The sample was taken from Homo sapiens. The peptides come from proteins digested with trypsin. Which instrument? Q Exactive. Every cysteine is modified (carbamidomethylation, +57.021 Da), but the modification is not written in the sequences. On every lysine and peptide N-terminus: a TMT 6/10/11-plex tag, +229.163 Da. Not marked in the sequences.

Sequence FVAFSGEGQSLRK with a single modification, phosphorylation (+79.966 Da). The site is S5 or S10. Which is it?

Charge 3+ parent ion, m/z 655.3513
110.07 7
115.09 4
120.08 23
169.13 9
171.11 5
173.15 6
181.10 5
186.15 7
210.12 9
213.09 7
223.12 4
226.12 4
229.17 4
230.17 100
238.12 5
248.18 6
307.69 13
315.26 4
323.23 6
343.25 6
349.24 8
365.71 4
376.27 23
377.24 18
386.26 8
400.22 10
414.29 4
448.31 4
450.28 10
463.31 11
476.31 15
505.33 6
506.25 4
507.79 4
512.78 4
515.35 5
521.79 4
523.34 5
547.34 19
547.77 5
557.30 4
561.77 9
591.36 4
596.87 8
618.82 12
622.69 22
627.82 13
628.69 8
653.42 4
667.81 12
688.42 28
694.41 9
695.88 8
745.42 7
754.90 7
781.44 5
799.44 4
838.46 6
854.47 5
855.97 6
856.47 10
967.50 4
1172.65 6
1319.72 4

Placement on S10 fits b5 at 781.44, b6 at 838.46 and b7 at 967.50; placement on S5 does not. The peptide is FVAFSGEGQS(ph)LRK; the site is S10.

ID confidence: 0.99
Fragment matches: 120.08 imm(F), 230.17 cleaved tag, 323.23 y3²⁺, 349.24 a1, 376.27 y1, 377.24 b1, 448.31 a2, 450.28 y6-H3PO4²⁺, 476.31 b2, 515.35 y2-NH3, 547.34 b3, 622.69 p-H3PO4³⁺, 694.41 b4, 695.88 y11-H3PO4²⁺, 745.42 y12-H3PO4²⁺, 781.44 b5, 838.46 b6, 967.50 b7, 1172.65 y9-H3PO4, 1319.72 y10-H3PO4